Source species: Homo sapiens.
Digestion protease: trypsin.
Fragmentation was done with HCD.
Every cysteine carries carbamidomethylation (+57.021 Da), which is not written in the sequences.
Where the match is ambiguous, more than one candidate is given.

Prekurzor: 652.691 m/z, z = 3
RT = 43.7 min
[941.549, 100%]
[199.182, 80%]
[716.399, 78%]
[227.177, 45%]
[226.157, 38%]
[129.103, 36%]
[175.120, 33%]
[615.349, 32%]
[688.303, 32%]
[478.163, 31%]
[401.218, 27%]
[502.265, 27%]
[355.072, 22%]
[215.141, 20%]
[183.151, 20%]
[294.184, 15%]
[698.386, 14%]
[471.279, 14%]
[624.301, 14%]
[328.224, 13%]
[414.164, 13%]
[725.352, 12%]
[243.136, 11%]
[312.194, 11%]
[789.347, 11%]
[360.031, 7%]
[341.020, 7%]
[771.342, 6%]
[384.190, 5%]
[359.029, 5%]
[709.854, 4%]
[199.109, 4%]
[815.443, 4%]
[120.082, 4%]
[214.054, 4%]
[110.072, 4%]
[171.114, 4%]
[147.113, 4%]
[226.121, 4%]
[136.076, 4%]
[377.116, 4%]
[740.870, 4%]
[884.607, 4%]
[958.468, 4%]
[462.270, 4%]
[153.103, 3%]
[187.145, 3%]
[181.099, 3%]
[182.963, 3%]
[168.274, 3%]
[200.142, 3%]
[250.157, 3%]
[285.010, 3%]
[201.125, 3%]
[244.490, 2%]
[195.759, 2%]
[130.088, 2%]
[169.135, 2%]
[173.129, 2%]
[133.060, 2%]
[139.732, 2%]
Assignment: LLTPITM[Oxidation]NDPKTLTPER
Confidence: near certain
Intensity explained: 73%; Backbone bonds with an ion: 9 of 16; Protein match: Zinc finger imprinted 2 (ZIM2, Q9NZV7); Organism: Homo sapiens; Precursor neutral mass: 1955.051 Da; Residues whose order the peaks leave open: P4-I5, T6-D9, P10-K11, P15-E16
What each peak is:
y1+: 175.12
y3+: 401.22
y4+: 502.27
y5+: 615.35
y6+: 716.40
y8+: 941.55
y8++: 471.28
y12++: 709.85
b2+: 227.18
b3+: 328.22
y3-NH3+: 384.19
y6-H2O+: 698.39
y8-H2O++: 462.27
a2+: 199.18
int(TP-CO): 171.11
int(TP-H2O): 181.10
int(LT-CO): 187.15
int(TP): 199.11
int(LT): 215.14
int(PK): 226.16
int(LTP-H2O): 294.18
int(LTP): 312.19
int(M[Oxidation]ND): 377.12
int(TM[Oxidation]ND): 478.16
int(PITM[Oxidation]ND): 688.30